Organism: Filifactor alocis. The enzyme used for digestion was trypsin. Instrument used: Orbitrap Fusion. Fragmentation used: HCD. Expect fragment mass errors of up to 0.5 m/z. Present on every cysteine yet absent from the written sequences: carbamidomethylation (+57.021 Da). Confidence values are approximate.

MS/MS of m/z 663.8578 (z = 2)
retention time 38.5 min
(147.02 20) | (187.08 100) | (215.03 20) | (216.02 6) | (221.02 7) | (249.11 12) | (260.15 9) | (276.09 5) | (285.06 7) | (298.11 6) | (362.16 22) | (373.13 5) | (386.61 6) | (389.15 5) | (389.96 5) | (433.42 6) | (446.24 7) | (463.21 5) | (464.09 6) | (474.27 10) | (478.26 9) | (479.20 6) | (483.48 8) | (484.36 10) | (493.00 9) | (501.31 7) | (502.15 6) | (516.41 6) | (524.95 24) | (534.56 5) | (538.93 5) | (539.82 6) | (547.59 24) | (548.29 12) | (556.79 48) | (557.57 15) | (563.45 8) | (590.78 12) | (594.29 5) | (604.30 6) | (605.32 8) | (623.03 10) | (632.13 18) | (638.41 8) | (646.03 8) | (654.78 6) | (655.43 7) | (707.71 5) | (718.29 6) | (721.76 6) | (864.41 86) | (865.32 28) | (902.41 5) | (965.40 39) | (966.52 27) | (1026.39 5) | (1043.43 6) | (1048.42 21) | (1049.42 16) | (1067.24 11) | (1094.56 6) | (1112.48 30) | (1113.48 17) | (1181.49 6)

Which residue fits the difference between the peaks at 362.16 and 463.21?
Gap: 101.05 | Match: threonine (T) | Residue mass: 101.05

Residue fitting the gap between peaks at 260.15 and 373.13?
The gap comes to 112.98. The residue that fits is leucine or isoleucine (L/I), residue mass 113.08.

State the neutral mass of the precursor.
By the relation M = (m/z − 1.00728) × 2, M is 1325.701 Da.

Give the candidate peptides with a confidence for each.
TIM[+15.9949]TPEHQLIK
Conf.: almost certain

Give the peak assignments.
y1 147.02, a2 187.08, b2 215.03, y2 260.15, b3 362.16, y3 373.13, b4 463.21, y8-H2O(2+) 474.27, y8(2+) 483.48, y4 501.31, y9(2+) 556.79, b10(2+) 590.78, y5 638.41, precursor-H2O(2+) 654.78, y7 864.41, y7 13C 865.32, y8 965.40, y8 13C 966.52, y9-H2O 1094.56, y9 1112.48, y9 13C 1113.48

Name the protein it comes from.
CBS domain protein (HMPREF0389_00578, D6GSM0), residues 5 to 15.

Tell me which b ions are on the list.
b2, b3, b4 and b10.